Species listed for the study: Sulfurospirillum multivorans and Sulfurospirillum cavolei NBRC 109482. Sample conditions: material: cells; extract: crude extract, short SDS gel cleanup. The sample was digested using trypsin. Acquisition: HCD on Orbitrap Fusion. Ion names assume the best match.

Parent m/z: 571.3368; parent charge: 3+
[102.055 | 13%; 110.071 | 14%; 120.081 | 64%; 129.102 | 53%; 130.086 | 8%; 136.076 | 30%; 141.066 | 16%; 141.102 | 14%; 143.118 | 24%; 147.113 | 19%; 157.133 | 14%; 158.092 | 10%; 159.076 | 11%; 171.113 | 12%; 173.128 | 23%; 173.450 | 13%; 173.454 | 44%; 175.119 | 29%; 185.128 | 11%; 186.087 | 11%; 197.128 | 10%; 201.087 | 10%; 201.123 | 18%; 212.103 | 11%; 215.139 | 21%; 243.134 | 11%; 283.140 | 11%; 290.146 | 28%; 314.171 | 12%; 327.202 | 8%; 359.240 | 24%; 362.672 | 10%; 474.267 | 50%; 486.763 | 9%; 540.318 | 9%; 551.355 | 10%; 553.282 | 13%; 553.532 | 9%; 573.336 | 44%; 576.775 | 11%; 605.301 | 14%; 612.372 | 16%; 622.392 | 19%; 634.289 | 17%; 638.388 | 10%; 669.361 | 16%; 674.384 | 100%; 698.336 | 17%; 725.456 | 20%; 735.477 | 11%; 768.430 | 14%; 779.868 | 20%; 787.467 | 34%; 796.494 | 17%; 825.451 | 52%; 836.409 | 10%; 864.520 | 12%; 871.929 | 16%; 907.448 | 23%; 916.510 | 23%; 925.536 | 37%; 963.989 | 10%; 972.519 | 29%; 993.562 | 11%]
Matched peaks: 175.119 [y1] | 359.240 [y3] | 474.267 [y4] | 573.336 [y5] | 674.384 [y6] | 787.467 [y7] | 916.510 [y8] | 612.372 [b6] | 725.456 [b7] | 796.494 [b8] | 925.536 [b9] | 158.092 [y1-NH3] | 314.171 [int(AEL)] | 102.055 [imm. E]
ID: IKAVAELAEITVDAIR
Match confidence: firm
Modified residues: none
Formula: C76H134N20O24
Theoretical neutral mass: 1710.9880 Da
Intensity explained: 33%
Bond coverage: 9 of 15
Protein: Large ribosomal subunit protein uL15 (rplO, A0AA86AQG8)
Protein's organism: Sulfurospirillum multivorans
Neutral mass: 1710.989 Da
Stretches of unproven order: I1-E6, A14-I15